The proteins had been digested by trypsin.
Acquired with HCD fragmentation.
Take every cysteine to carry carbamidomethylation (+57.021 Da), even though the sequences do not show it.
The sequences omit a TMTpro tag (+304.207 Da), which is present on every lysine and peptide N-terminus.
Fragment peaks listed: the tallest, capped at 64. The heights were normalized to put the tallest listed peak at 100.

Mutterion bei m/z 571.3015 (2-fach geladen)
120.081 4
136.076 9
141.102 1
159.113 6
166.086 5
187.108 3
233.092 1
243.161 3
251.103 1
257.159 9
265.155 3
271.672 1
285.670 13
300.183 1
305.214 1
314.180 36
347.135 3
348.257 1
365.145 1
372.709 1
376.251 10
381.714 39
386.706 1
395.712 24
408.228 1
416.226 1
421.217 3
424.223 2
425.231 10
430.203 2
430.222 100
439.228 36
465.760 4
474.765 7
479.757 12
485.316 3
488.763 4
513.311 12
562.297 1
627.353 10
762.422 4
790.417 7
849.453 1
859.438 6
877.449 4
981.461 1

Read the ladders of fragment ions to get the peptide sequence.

The 2+ precursor ion, m/z 571.3015, has neutral mass 1140.588 Da.

From the N-terminus, the b series, with one proton (1.007) as its origin:
b1 376.251: +375.244 = A with the terminal +304.21
b2 513.311: +137.060 = H
b(n) 627.353: +114.042 = a mass that would fit N, or G + G
b(n) 790.417: +163.064 = Y
b(n) 877.449: +87.032 = S
What is left from the last b ion to MH+ less water: 246.14 = a gap that may be F + V (this step gives no order)

Combined: AH[gap 114.042]YS[gap 246.14]. These steps give only the mass of each gap.

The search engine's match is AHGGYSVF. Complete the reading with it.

114.042 = GG (calculated 114.043)
246.14 = VF (calculated 246.137)
Its calculated mass is 1140.589 Da, and the precursor gives 1140.588.

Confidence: 0.98
Ions assigned:
mz,ion
166.086,y1
265.155,y2
376.251,b1
513.311,b2
627.353,b4
314.180,b4^2+
790.417,b5
395.712,b5^2+
877.449,b6
439.228,b6^2+
488.763,b7^2+
386.706,b5-H2O^2+
859.438,b6-H2O
430.222,b6-H2O^2+
479.757,b7-H2O^2+
348.257,a1
485.316,a2
762.422,a5
849.453,a6
562.297,prec-H2O^2+
159.113,int(SV-CO)
187.108,int(SV)
233.092,int(YS-H2O)
251.103,int(YS)
365.145,int(GGYS)
120.081,immonium F
136.076,immonium Y
305.214,whole tag